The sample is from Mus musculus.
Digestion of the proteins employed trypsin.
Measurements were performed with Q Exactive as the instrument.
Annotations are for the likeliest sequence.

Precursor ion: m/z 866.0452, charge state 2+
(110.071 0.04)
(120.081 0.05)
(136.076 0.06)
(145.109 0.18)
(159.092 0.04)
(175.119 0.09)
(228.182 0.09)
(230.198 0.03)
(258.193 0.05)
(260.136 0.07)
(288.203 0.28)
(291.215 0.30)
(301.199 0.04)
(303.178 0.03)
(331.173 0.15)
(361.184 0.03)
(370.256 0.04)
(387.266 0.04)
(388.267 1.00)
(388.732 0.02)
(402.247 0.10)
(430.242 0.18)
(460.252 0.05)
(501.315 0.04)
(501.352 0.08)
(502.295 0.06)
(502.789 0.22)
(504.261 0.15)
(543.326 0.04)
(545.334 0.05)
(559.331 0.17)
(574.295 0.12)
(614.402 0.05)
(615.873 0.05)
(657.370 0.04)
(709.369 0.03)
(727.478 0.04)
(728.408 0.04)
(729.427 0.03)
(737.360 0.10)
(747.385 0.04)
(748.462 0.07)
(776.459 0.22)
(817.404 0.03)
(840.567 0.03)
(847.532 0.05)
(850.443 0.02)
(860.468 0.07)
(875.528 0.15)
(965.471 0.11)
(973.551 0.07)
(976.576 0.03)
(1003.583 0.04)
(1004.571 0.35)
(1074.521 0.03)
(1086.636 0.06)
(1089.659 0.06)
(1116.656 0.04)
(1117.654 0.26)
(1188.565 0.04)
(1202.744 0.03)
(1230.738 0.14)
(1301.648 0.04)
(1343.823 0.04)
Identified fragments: y1+ +K[iTRAQ4plex] = 291.215 | y2+ +P = 388.267 | y3+ +L = 501.352 | b1+ +[iTRAQ4plex]-L = 258.193 | b3+ +MD = 504.261 | b4+ +K[iTRAQ4plex] = 776.459 | b5+ +V = 875.528 | b6+ +E = 1004.571 | b6++ = 502.789 | b7+ +L = 1117.654 | b7++ = 559.331 | b8+ +L = 1230.738 | b8++ = 615.873 | b9+ +L = 1343.823 | y2-H2O+ = 370.256 | a1+ = 230.198 | a4+ = 748.462 | a5+ = 847.532 | a6+ = 976.576 | a7+ = 1089.659 | a8+ = 1202.744 | internal K[iTRAQ4plex]VE = 501.315 | internal K[iTRAQ4plex]VEL = 614.402 | whole tag = 145.109
Peptide matches:
#1 [iTRAQ4plex]-LMDK[iTRAQ4plex]VELLLPK[iTRAQ4plex]	very high, 99%
Error: +1.0 ppm; Matched intensity: 60%; From protein: Mitochondrial pyruvate carrier 2 (Mpc2, Q9D023); Taxon: Mus musculus; Observed mass: 1730.076 Da; Order not fixed by the main ion series: M2-D3